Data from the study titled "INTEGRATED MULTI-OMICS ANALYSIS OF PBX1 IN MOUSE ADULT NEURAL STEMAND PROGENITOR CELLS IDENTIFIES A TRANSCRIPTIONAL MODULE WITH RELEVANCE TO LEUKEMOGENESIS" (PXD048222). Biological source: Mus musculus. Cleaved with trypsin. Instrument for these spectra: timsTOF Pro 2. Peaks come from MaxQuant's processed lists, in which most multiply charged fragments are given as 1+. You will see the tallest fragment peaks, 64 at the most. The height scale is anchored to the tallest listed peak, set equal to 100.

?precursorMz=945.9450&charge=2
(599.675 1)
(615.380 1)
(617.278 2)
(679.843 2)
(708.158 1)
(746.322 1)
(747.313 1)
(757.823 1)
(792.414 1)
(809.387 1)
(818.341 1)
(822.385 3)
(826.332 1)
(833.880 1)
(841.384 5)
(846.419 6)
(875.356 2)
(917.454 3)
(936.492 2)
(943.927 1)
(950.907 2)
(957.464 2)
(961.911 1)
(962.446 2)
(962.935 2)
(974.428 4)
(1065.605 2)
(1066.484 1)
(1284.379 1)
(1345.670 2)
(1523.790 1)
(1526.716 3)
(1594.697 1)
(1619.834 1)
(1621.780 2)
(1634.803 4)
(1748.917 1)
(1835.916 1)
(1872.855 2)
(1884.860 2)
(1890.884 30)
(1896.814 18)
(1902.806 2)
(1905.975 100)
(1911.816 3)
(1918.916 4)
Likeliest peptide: TESEVAEEVAPTEGSEVK
Confidence: 0.90
Other contenders: none
Calculated monoisotopic mass: 1889.8742 Da; Mass error: +0.7 ppm; Explained intensity: 21%; Bond coverage: 5 of 17; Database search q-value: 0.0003; From protein: Sal-like protein 3 (Sall3, Q62255); Position in protein: 107-124; Taxon: Mus musculus; Precursor neutral mass: 1889.875 Da; Order not fixed by the main ion series: T1-A6, P11-K18
Peak identities:
mz,ion
617.278,b6
746.322,b7
822.385,y16-17^2
846.419,y8
875.356,b8
917.454,y9
974.428,b9
1890.884,p